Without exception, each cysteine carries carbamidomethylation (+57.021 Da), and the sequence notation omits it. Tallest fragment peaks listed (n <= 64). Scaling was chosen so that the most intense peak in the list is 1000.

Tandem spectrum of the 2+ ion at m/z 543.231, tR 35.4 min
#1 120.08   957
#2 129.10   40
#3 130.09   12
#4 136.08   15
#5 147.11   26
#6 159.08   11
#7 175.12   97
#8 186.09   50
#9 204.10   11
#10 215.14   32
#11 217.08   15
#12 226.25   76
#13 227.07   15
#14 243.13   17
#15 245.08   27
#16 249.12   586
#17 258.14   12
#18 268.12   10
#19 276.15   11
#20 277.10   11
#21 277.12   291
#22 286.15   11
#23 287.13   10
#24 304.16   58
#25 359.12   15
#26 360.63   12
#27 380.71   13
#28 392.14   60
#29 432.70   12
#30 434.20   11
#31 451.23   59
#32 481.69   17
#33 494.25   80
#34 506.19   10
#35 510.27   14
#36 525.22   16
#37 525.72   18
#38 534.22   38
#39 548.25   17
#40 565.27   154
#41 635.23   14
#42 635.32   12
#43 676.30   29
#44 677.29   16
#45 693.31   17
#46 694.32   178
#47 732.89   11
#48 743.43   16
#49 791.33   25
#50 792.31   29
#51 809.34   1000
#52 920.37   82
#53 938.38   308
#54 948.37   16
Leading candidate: FEDENFER
Probability correct: 0.99
Modifications: none
Calculated monoisotopic mass: 1084.4462 Da
Share of listed intensity explained: 87%
Observed mass: 1084.447 Da
Residues whose order the peaks leave open: none
Peak identities: 120.08 imm F, 175.12 y1, 217.08 internal ED-CO, 227.07 internal ED-H2O, 245.08 internal ED, 249.12 a2, 277.12 b2, 286.15 y2-H2O, 287.13 y2-NH3, 304.16 y2, 359.12 internal DEN, 392.14 b3, 434.20 y3-NH3, 451.23 y3, 506.19 internal DENF, 534.22 precursor-H2O^2, 548.25 y4-NH3, 565.27 y4, 635.23 b5, 676.30 y5-H2O, 677.29 y5-NH3, 694.32 y5, 791.33 y6-H2O, 792.31 y6-NH3, 809.34 y6, 920.37 y7-H2O, 938.38 y7

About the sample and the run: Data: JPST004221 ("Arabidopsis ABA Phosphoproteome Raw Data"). Organism of origin: Arabidopsis thaliana. Sample conditions: strain: Col-0; genotype: wild type; material: root; treatment: abscisic acid (ABA); dose: 50 µM; time: 0 min; extract: phosphopeptide enrichment (HAMMOC). Enzymatic digestion was performed using trypsin. Instrument: Q Exactive (fragmentation by HCD).